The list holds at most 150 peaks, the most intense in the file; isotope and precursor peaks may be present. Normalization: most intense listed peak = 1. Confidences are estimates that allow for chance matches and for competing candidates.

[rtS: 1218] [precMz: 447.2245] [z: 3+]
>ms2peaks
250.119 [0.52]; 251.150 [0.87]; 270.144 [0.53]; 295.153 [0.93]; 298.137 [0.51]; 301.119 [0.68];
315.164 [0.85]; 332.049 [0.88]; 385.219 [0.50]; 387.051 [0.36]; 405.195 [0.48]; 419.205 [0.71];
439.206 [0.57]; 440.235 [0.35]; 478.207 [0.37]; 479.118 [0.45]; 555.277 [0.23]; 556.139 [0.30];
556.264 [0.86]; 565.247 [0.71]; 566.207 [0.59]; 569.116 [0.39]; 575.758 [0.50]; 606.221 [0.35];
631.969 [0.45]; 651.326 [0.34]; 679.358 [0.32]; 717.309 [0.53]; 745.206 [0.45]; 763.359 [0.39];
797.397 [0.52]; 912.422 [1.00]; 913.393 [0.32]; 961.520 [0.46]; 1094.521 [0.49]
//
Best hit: LNSIDEIDQHR
Confidence in the match: fairly high, 90%
Mods: none | Elemental formula: C55H90N18O21 | Precursor mass error: -0.8 ppm | Explained intensity: 27% | Backbone bonds with an ion: 4 of 10 | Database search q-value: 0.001 | From protein: Transcriptional regulator, LysR family (BruAb1_1491, Q57C15) | Taxon: Brucella abortus | Measured neutral mass: 1338.652 Da | Order taken from the database: L1-S3, E6-D8, Q9-R11
Annotated peaks: {"440.235": "y3", "797.397": "y6", "912.422": "y7", "315.164": "b3", "295.153": "y2-NH3", "651.326": "y5-NH3", "1094.521": "y9-H2O", "298.137": "b3-NH3"}

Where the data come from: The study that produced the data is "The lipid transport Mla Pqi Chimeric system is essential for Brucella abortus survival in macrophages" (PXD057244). The sample was taken from Brucella abortus. Experimental condition: material: cell lysate; extract: Strep-tag affinity pull-down of MpcA (MagStrep XT beads). The digesting enzyme was trypsin. Measurements were performed with timsTOF Pro as the instrument.